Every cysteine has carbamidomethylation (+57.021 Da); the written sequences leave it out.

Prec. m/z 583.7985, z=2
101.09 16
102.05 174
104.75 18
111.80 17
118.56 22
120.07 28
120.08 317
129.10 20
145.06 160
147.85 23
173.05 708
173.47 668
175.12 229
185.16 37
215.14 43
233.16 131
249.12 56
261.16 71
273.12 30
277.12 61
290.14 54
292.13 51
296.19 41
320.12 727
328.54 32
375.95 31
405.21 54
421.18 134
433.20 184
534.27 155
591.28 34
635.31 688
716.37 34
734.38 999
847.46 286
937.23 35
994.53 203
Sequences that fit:
1. [Carbamyl]-EFIVTLMDR (90%)
PTMs: carbamylation on the N-terminus
Molecular formula: C51H83N13O16S
Bonds covered: 8 of 8
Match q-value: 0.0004
Source protein: Tryptophan 2,3-dioxygenase (TDO2, A0A498NRY6)
Observed mass: 1165.582 Da
Fragment ions:
101.09 16 ?
102.05 174 immonium E
104.75 18 ?
111.80 17 ?
118.56 22 ?
120.07 28 ?
120.08 317 immonium F
129.10 20 ?
145.06 160 a1
147.85 23 ?
173.05 708 b1
173.47 668 ?
175.12 229 y1
185.16 37 ?
215.14 43 internal TL
233.16 131 internal FI-CO
249.12 56 ?
261.16 71 internal FI
273.12 30 y2-NH3
277.12 61 ?
290.14 54 y2
292.13 51 a2
296.19 41 ?
320.12 727 b2
328.54 32 ?
375.95 31 ?
405.21 54 a3
421.18 134 y3
433.20 184 b3
534.27 155 y4
591.28 34 ?
635.31 688 y5
716.37 34 y6-H2O
734.38 999 y6
847.46 286 y7
937.23 35 ?
994.53 203 y8

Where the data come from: Organism: Labeo rohita. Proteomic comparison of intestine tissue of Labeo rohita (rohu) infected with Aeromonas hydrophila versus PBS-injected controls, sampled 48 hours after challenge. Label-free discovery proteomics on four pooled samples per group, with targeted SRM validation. Recorded for this sample: material: intestine tissue; treatment: vehicle (PBS injection); time: 48 hours post infection. Digestion: trypsin. Fragmentation was carried out by HCD, with Orbitrap Fusion as the instrument.